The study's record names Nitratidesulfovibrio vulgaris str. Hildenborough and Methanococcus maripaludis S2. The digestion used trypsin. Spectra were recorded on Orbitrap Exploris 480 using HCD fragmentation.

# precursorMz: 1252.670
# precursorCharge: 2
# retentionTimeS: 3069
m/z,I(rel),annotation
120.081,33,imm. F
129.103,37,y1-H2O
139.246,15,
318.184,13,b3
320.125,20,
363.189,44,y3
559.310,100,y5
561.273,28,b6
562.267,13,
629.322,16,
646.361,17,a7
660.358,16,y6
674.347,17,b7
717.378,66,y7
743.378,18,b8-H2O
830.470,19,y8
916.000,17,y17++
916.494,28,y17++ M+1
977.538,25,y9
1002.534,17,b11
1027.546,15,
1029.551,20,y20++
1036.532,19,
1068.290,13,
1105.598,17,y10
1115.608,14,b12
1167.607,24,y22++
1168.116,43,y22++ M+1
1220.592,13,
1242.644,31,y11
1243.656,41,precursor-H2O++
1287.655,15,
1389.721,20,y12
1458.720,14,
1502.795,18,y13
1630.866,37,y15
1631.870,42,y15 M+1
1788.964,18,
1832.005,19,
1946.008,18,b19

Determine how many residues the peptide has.
It contains 24 residues.

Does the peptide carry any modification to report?
None to report.

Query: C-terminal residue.
Lysine, written K.

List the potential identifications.
AVFEGGISLGALFHQFIGTPVSEK - very strong, 99%

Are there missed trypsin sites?
None present.